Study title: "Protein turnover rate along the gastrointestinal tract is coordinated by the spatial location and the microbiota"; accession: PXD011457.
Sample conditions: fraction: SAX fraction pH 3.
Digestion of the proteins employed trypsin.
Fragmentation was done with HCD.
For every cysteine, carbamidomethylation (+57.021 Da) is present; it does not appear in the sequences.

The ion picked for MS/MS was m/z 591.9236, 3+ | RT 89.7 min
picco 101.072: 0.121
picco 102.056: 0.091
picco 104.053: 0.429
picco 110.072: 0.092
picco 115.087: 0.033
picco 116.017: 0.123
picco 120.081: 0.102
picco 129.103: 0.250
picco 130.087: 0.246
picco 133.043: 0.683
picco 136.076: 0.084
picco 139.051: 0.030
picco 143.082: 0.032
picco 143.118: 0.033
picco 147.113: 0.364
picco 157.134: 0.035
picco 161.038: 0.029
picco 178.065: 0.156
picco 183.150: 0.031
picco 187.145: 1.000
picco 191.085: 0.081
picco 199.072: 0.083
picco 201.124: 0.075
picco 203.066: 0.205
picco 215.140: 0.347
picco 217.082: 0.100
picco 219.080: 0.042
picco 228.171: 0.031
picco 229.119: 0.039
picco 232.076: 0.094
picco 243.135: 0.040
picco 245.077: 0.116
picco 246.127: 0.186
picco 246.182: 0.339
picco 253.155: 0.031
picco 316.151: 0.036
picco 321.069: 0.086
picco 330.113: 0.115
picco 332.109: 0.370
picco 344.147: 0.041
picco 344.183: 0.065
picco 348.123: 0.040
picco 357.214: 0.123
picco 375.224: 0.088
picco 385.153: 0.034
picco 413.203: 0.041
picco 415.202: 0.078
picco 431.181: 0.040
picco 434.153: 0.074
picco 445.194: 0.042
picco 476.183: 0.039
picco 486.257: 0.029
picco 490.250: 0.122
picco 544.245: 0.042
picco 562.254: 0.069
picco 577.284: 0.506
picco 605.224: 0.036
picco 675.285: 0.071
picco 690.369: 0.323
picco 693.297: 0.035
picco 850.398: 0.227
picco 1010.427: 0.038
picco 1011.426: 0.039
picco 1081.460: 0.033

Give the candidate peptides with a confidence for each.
{"TLESMMACCLSDEVK": 0.99}

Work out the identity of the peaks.
102.06 = immonium E, 104.05 = immonium M, 129.10 = y1-H2O, 130.09 = y1-NH3, 133.04 = immonium C(cam), 147.11 = y1, 187.15 = a2, 191.09 = SM-CO internal, 199.07 = ES-H2O internal, 201.12 = LS internal, 203.07 = SD internal, 215.14 = b2, 217.08 = ES internal, 219.08 = SM internal, 228.17 = y2-H2O, 229.12 = EV internal, 232.08 = AC internal, 243.14 = LE internal, 245.08 = DE internal, 246.18 = y2, 316.15 = LSD internal, 321.07 = CC internal, 330.11 = ESM-H2O internal, 332.11 = SDE internal, 344.15 = DEV internal, 344.18 = b3, 348.12 = ESM internal, 357.21 = y3-H2O, 375.22 = y3, 413.20 = b4-H2O, 431.18 = SDEV internal, 434.15 = CCL internal, 445.19 = LSDE internal, 476.18 = CLSD internal, 490.25 = y4, 544.25 = b5-H2O, 562.25 = b5, 577.28 = y5, 675.29 = b6-H2O, 690.37 = y6, 693.30 = b6, 850.40 = y7, 1010.43 = y8, 1011.43 = y8 13C, 1081.46 = y9